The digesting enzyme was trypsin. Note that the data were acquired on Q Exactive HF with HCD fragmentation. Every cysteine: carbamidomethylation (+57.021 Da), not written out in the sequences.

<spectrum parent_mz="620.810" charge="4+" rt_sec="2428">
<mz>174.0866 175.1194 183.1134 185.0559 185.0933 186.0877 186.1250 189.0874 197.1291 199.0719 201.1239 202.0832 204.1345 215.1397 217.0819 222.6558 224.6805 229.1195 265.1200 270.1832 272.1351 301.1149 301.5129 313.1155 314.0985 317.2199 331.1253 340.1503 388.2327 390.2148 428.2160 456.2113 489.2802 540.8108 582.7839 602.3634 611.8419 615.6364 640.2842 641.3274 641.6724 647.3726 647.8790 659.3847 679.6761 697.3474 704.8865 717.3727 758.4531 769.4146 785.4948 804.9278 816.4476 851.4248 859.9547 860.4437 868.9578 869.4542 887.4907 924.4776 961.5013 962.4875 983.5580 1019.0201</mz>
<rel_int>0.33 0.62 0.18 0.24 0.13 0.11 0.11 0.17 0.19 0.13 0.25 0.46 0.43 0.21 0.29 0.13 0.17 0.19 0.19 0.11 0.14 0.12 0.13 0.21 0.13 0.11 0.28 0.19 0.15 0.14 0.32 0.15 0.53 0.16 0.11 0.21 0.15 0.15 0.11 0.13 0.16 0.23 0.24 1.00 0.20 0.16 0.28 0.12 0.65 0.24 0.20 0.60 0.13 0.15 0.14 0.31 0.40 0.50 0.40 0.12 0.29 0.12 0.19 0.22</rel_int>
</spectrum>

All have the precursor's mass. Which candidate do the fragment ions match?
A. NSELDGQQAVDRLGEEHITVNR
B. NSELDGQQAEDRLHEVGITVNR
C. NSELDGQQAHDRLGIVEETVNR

The answer is B.

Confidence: almost certain, 99%
Fragment assignments: a2 = 174.09; y1 = 175.12; int TV-H2O = 183.11; b2-NH3 = 185.06; int GQ = 186.09; int SE-CO = 189.09; int IT-H2O = 197.13; int SE-H2O = 199.07; int TV = 201.12; b2 = 202.08; int IT = 215.14; int SE = 217.08; int LD = 229.12; int VGI = 270.18; y2-NH3 = 272.14; int DGQ = 301.11; b3-H2O = 313.12; b3-NH3 = 314.10; b3 = 331.13; y3 = 388.23; y4 = 489.28; y5 = 602.36; y17^3 = 641.33; y11^2 = 647.37; y11^2 M+1 = 647.88; y6 = 659.38; y18^3 = 679.68; y12^2 = 704.89; y19^3 = 717.37; y7 = 758.45; y13^2 = 769.41; y14^2 = 804.93; y15-H2O^2 = 859.95; y15-NH3^2 = 860.44; y15^2 = 868.96; y15^2 M+1 = 869.45; y8 = 887.49; y16-NH3^2 = 924.48; y17^2 = 961.50; y18^2 = 1019.02